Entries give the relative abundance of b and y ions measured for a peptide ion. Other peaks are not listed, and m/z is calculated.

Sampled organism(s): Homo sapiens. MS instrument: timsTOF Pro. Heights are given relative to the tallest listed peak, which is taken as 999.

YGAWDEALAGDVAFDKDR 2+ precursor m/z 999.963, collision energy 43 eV
290.146 472 y2+
292.129 999 b3+
418.241 453 y3+
478.208 102 b4+
533.268 647 y4+
593.235 611 b5+
680.336 407 y5+
722.278 416 b6+
751.373 130 y6+
793.315 481 b7+
850.442 657 y7+
906.399 92 b8+
965.469 213 y8+
977.436 333 b9+
1022.490 240 y9+
1093.527 462 y10+
1149.485 240 b11+
1206.611 389 y11+
1277.648 250 y12+

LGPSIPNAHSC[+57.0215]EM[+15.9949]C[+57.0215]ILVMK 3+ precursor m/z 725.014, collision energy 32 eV
268.166 514 b3+
278.153 381 y2+
468.282 197 b5+
600.268 124 y9++
842.368 257 b15++
853.380 413 y14++
898.910 465 b16++
953.438 999 y16++
1199.529 217 y9+

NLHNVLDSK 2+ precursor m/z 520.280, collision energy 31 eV
234.145 388 y2+
349.172 374 y3+
365.193 465 b3+
462.256 524 y4+
479.236 342 b4+
561.324 141 y5+
578.305 447 b5+
675.367 999 y6+
691.389 214 b6+
806.416 173 b7+
812.426 397 y7+

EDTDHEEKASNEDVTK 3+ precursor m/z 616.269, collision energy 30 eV
245.077 185 b2+
248.160 189 y2+
346.124 143 b3+
347.229 439 y3+
353.174 442 y6++
364.130 307 b6++
461.151 196 b4+
462.256 346 y4+
492.699 260 b8++
496.256 467 y9++
528.217 264 b9++
560.778 171 y10++
571.733 257 b10++
591.298 353 y5+
598.210 442 b5+
625.299 232 y11++
628.755 314 b11++
693.276 114 b12++
693.828 318 y12++
705.341 689 y6+
727.253 521 b6+
750.790 403 b13++
751.342 346 y13++
792.373 999 y7+
800.324 189 b14++
801.866 428 y14++
850.848 225 b15++
856.296 86 b7+
859.379 253 y15++
863.411 439 y8+
984.391 189 b8+
1055.428 189 b9+
1120.548 125 y10+
1249.591 39 y11+
1256.503 153 b11+

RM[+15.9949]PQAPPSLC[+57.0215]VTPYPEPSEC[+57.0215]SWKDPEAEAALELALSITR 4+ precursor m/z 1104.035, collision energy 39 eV
300.650 654 b5++
304.144 446 b2+
389.251 489 y3+
397.703 676 b7++
476.283 554 y4+
497.761 740 b9++
508.311 611 y9++
529.255 345 b4+
577.776 661 b10++
589.367 597 y5+
600.292 597 b5+
627.310 395 b11++
660.404 783 y6+
677.834 999 b12++
773.488 352 y7+
807.892 388 b14++
902.531 79 y8+
913.997 72 y17++
1015.615 345 y9+
1253.613 280 b11+
1286.731 93 y12+
1287.131 417 y23++
1354.661 180 b12+
1400.179 331 y25++
1481.711 611 y26++
1530.237 474 y27++
1580.761 525 y28++

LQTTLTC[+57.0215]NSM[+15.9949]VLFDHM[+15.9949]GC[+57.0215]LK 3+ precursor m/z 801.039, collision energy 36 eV
242.150 608 b2+
343.198 337 b3+
381.175 849 y6++
420.228 391 y3+
444.245 223 b4+
477.249 150 y4+
512.223 999 y8++
557.329 205 b5+
568.765 379 y9++
618.299 355 y10++
624.284 710 y5+
658.377 60 b6+
691.817 235 y11++
735.333 445 y12++
761.343 530 y6+
792.354 385 y13++
818.408 241 b7+
872.370 704 y14++
876.370 397 y7+
922.894 692 y15++
979.436 584 y16++
1019.483 187 b9+
1023.439 223 y8+
1029.959 337 y17++
1071.460 72 b18++
1080.483 391 y18++
1136.523 385 y9+
1144.513 307 y19++
1235.591 523 y10+
1382.627 150 y11+

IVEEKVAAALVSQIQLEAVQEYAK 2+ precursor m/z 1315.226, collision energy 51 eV
342.202 859 b3+
510.256 719 y4+
737.383 683 y6+
840.483 999 b8+
1024.604 386 b10+

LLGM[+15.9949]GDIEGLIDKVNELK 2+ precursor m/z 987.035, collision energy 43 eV
227.175 591 b2+
260.197 632 y2+
389.239 387 y3+
431.232 754 b4+
503.282 510 y4+
602.351 336 y5+
603.281 999 b6+
716.365 795 b7+
730.446 979 y6+
845.407 479 b8+
845.473 112 y7+
958.557 510 y8+
1128.597 265 b11+
1128.662 204 y10+
1243.624 245 b12+
1257.705 469 y11+
1371.719 622 b13+
1470.787 326 b14+

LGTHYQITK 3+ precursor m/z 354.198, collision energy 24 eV
248.160 559 y2+
361.245 464 y3+
395.216 724 y6++
407.216 370 b7++
409.219 401 b4+
489.303 999 y4+
572.283 692 b5+
652.366 244 y5+
700.341 307 b6+